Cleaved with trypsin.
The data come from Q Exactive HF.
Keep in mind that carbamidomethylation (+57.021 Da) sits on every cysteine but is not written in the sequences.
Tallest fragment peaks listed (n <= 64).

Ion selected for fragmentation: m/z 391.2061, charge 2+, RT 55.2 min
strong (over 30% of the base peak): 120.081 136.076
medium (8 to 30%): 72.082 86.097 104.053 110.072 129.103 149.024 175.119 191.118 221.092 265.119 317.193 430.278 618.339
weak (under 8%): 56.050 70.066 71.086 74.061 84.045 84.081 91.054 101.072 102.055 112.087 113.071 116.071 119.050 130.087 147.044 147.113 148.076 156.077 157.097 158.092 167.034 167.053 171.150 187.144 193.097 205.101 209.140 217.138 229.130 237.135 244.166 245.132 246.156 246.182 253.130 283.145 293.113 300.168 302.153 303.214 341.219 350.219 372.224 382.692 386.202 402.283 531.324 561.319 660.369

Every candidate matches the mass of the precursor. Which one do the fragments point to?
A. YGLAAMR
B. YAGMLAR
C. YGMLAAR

Answer: C

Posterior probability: 99%
Assignments: 86.097 immonium L/I | 104.053 immonium M | 112.087 immonium R-NH3 | 136.076 immonium Y | 158.092 y1-NH3 | 175.119 y1 | 193.097 a2 | 217.138 int ML-CO | 221.092 b2 | 229.130 y2-NH3 | 245.132 int ML | 246.156 y2 | 300.168 y3-NH3 | 302.153 int GML | 317.193 y3 | 382.692 precursor-NH3++ | 430.278 y4 | 561.319 y5 | 618.339 y6